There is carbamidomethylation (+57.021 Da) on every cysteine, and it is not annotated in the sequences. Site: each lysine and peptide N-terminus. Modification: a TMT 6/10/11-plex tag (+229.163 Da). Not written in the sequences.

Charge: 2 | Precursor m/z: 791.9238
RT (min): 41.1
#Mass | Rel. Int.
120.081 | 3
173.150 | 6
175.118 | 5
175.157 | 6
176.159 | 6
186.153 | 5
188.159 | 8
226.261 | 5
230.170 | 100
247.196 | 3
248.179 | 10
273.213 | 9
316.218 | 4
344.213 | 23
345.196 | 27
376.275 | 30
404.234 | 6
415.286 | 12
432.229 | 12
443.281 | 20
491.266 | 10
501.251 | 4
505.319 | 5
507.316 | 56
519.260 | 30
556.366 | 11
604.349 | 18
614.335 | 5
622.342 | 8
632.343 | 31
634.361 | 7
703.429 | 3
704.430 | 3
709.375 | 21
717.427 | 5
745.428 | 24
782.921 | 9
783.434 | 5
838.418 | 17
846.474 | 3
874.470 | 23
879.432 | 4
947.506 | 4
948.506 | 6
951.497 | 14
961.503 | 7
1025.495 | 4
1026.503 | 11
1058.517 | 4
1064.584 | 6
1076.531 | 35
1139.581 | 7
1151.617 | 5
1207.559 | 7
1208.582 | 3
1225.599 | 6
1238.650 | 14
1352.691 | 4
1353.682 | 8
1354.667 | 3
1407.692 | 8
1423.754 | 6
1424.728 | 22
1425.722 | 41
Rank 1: DSSLLESDMK (near certain, 99%)
Modified residues: only the fixed ones
Monoisotopic mass: 1581.8326 Da
Error: +0.3 ppm
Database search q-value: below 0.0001
Protein match: Nuclear valosin-containing protein-like (NVL, O15381)
Protein positions: 209-218
Organism: Homo sapiens
Peaks accounted for: tag ion = 230.170, b1 = 345.196, y1 = 376.275, a2 = 404.234, b2 = 432.229, a3 = 491.266, b3-H2O = 501.251, y2 = 507.316, b3 = 519.260, a4 = 604.349, b4-H2O = 614.335, y3 = 622.342, b4 = 632.343, y4 = 709.375, b5 = 745.428, precursor-H2O^2 = 782.921, y5 = 838.418, a6 = 846.474, b6 = 874.470, y6 = 951.497, b7 = 961.503, b8-H2O = 1058.517, y7 = 1064.584, b8 = 1076.531, y8 = 1151.617, b9 = 1207.559, y9 = 1238.650

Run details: The sample was obtained from Homo sapiens. The sample: strain: SaOS-2; material: osteosarcoma cells; tmt mix: MST4 overexpression and empty vector control, three replicates each. Protein cleavage by trypsin. Fragmentation by HCD; spectra measured on Orbitrap Fusion.